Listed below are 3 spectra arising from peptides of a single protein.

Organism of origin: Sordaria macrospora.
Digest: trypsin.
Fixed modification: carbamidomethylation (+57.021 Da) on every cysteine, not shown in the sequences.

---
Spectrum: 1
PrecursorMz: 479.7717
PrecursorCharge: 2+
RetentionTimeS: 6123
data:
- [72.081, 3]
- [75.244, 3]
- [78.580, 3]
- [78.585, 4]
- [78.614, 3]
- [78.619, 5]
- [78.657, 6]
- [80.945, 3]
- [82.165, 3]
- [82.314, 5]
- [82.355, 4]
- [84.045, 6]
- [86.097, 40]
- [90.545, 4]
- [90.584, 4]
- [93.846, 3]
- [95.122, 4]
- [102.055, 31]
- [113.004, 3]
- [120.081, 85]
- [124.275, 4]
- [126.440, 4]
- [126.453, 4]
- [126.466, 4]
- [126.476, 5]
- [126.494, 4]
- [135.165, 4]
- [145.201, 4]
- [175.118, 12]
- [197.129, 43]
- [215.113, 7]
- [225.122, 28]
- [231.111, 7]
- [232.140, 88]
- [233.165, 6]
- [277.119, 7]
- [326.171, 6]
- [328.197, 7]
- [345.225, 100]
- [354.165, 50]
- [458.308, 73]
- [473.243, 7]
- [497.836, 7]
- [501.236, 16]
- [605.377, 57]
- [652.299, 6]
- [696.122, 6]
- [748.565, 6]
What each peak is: y1 175.12; y2 232.14; y3 345.23; y4 458.31; y5 605.38; b2 225.12; b3 354.17; b4 501.24; y2-NH3 215.11; y3-NH3 328.20; a1 84.05; a2 197.13; a3 326.17; a4 473.24; int(EF) 277.12; immonium L/I 86.10; immonium E 102.06; immonium F 120.08
Best hit: [-17.0265]-QLEFLLGR
Reliability: 0.99
Alternatives: none

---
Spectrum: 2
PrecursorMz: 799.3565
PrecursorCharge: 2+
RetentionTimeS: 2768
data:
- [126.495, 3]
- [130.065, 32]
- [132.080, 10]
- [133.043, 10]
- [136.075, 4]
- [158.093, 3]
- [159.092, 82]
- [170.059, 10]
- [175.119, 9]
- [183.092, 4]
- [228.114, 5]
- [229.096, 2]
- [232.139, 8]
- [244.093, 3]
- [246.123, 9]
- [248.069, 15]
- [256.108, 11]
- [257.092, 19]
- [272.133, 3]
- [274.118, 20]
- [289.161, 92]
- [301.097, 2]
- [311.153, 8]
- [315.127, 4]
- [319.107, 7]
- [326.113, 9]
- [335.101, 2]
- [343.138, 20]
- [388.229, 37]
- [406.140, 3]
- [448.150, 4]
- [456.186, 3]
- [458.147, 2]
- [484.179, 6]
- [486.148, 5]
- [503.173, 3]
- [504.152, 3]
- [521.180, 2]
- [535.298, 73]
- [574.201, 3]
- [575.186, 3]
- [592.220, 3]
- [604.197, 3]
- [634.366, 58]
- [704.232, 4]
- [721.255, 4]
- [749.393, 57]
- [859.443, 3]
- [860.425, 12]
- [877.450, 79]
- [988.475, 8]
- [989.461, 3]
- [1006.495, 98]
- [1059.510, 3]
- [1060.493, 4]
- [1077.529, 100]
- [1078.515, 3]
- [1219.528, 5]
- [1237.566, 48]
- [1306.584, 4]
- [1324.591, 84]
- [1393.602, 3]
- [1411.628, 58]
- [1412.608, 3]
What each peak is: y1 175.12; y2 232.14; y3 289.16; y4 388.23; y5 535.30; y6 634.37; y7 749.39; y8 877.45; y9 1006.50; y10 1077.53; y11 1237.57; y12 1324.59; y13 1411.63; b2 274.12; b4 521.18; b5 592.22; b6 721.26; y1-NH3 158.09; y3-NH3 272.13; y8-H2O 859.44; y8-NH3 860.43; y9-H2O 988.48; y9-NH3 989.46; y10-H2O 1059.51; y10-NH3 1060.49; y12-H2O 1306.58; y13-H2O 1393.60; b2-H2O 256.11; b3-H2O 343.14; b4-H2O 503.17; b5-H2O 574.20; a2 246.12; int(QD) 244.09; int(SC) 248.07; int(SCA-H2O) 301.10; int(SCA) 319.11; int(SSC) 335.10; int(SSCA) 406.14; int(SCAE) 448.15; immonium C(cam) 133.04; immonium W 159.09
Best hit: WSSCAEQDVFVGGR
Reliability: 0.99
Alternatives: none

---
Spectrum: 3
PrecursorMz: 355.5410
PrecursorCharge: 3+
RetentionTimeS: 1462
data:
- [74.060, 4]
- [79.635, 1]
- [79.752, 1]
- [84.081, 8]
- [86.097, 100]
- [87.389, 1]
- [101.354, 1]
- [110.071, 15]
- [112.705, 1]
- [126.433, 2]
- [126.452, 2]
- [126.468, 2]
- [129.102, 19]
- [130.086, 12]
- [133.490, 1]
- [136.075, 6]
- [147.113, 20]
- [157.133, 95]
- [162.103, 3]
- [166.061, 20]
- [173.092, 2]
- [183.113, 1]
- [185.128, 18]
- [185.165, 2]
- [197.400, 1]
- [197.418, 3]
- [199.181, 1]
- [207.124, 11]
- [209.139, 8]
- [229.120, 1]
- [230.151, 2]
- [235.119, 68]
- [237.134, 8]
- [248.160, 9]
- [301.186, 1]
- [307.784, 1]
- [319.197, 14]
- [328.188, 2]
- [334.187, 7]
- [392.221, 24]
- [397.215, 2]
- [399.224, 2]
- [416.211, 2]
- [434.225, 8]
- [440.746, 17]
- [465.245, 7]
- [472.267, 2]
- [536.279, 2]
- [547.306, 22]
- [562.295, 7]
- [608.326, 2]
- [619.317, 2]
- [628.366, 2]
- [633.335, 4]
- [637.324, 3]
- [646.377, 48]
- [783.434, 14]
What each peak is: y1 147.11; y1^2 74.06; y2 248.16; y3 319.20; y4 434.23; y5 547.31; y6 646.38; y7 783.43; y7^2 392.22; y8^2 440.75; b2 185.13; y1-H2O 129.10; y1-NH3 130.09; y2-H2O 230.15; y3-H2O 301.19; y4-H2O 416.21; y6-H2O 628.37; a2 157.13; int(AT) 173.09; int(PH-CO) 207.12; int(HV-CO) 209.14; int(ID) 229.12; int(PH) 235.12; int(HV) 237.13; int(VID) 328.19; int(PHV) 334.19; int(VIDA) 399.22; int(HVID) 465.25; int(PHVID) 562.30; int(PHVIDA) 633.34; immonium K-NH3 84.08; immonium L/I 86.10; immonium H 110.07
Best hit: ALPHVIDATK
Reliability: 0.99
Alternatives: none

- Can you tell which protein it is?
  Carboxypeptidase (SMACR_06613, A0A8S8ZLP6).

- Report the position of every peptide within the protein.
  WSSCAEQDVFVGGR (394-407), ALPHVIDATK (417-426), QLEFLLGR (518-525).

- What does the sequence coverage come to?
  The coverage comes to 32 of 577 residues, or 6%.